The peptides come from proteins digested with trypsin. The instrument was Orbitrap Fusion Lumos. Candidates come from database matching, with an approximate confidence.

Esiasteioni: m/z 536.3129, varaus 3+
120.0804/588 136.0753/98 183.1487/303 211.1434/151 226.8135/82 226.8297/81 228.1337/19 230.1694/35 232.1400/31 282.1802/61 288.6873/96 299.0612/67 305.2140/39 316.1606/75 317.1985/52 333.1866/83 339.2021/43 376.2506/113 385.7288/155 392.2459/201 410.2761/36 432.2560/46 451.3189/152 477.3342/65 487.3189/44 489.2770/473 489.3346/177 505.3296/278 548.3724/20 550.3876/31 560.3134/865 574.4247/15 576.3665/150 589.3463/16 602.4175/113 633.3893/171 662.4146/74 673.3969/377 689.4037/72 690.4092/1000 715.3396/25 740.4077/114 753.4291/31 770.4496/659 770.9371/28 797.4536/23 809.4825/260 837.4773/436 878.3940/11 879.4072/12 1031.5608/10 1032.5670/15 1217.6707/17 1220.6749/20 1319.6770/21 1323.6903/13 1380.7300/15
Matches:
  [+304.2071]-SIAGGFPLAGVTGR - 99%
Calculated monoisotopic mass: 1605.9163 Da | Matched intensity: 81% | Bond coverage: 12 of 13 | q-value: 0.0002 | Neutral mass: 1605.917 Da | Residues whose order the peaks leave open: G13-R14
Peak assignments: [(120.0804, "immonium F"), (183.1487, "int. PL-CO"), (211.1434, "int. PL"), (228.1337, "int. AGV"), (232.1400, "y2"), (282.1802, "int. PLA"), (305.2140, "intact tag"), (316.1606, "y3-NH3"), (333.1866, "y3"), (339.2021, "int. PLAG"), (385.7288, "y8²⁺"), (392.2459, "b1"), (432.2560, "y4"), (477.3342, "a2"), (487.3189, "b2-H2O"), (489.2770, "y5"), (505.3296, "b2"), (548.3724, "a3"), (560.3134, "y6"), (576.3665, "b3"), (633.3893, "b4"), (662.4146, "a5"), (673.3969, "y7"), (690.4092, "b5"), (753.4291, "y8-NH3"), (770.4496, "y8"), (809.4825, "a6"), (837.4773, "b6"), (1031.5608, "y11")]